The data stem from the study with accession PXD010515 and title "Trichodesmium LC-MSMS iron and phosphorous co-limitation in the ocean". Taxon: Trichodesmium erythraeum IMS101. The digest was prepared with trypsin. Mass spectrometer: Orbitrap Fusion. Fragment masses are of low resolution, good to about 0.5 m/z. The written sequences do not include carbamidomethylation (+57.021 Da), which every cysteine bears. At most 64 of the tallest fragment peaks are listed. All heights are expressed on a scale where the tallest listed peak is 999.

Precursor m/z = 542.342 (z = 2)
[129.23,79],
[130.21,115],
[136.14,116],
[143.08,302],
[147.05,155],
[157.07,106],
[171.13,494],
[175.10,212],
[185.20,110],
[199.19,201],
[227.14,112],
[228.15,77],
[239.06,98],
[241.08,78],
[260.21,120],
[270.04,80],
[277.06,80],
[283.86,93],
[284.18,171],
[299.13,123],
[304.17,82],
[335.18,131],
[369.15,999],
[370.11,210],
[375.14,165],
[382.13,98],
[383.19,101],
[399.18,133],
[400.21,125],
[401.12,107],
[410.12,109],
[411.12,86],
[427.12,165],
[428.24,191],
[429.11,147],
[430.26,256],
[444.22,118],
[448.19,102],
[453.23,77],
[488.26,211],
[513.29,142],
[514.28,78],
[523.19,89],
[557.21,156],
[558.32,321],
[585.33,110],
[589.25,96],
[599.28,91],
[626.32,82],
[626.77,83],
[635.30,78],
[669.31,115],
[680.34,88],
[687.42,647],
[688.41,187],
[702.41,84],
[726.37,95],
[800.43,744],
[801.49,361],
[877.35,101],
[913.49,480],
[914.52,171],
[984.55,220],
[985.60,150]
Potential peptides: {"VALLEQGILK": "99%"}
Modifications: none
Formula: C50H90N12O14
Monoisotopic mass: 1082.6699 Da
Explained intensity: 54%
Cleavages seen: 8 of 9
Source protein: FAD dependent oxidoreductase (Tery_0494, Q118X4)
Taxon: Trichodesmium erythraeum
Annotation:
[129.23,79] <y1-H2O>,
[130.21,115] <?>,
[136.14,116] <?>,
[143.08,302] <a2>,
[147.05,155] <y1>,
[157.07,106] <?>,
[171.13,494] <b2>,
[175.10,212] <?>,
[185.20,110] <?>,
[199.19,201] <?>,
[227.14,112] <?>,
[228.15,77] <?>,
[239.06,98] <?>,
[241.08,78] <?>,
[260.21,120] <y2>,
[270.04,80] <?>,
[277.06,80] <?>,
[283.86,93] <?>,
[284.18,171] <b3>,
[299.13,123] <?>,
[304.17,82] <?>,
[335.18,131] <?>,
[369.15,999] <a4>,
[370.11,210] <?>,
[375.14,165] <?>,
[382.13,98] <?>,
[383.19,101] <?>,
[399.18,133] <?>,
[400.21,125] <?>,
[401.12,107] <?>,
[410.12,109] <?>,
[411.12,86] <?>,
[427.12,165] <?>,
[428.24,191] <?>,
[429.11,147] <?>,
[430.26,256] <y4>,
[444.22,118] <?>,
[448.19,102] <?>,
[453.23,77] <?>,
[488.26,211] <?>,
[513.29,142] <?>,
[514.28,78] <?>,
[523.19,89] <?>,
[557.21,156] <?>,
[558.32,321] <y5>,
[585.33,110] <?>,
[589.25,96] <?>,
[599.28,91] <?>,
[626.32,82] <a6>,
[626.77,83] <?>,
[635.30,78] <?>,
[669.31,115] <y6-H2O>,
[680.34,88] <?>,
[687.42,647] <y6>,
[688.41,187] <y6 M+1>,
[702.41,84] <?>,
[726.37,95] <?>,
[800.43,744] <y7>,
[801.49,361] <y7 M+1>,
[877.35,101] <?>,
[913.49,480] <y8>,
[914.52,171] <y8 M+1>,
[984.55,220] <y9>,
[985.60,150] <y9 M+1>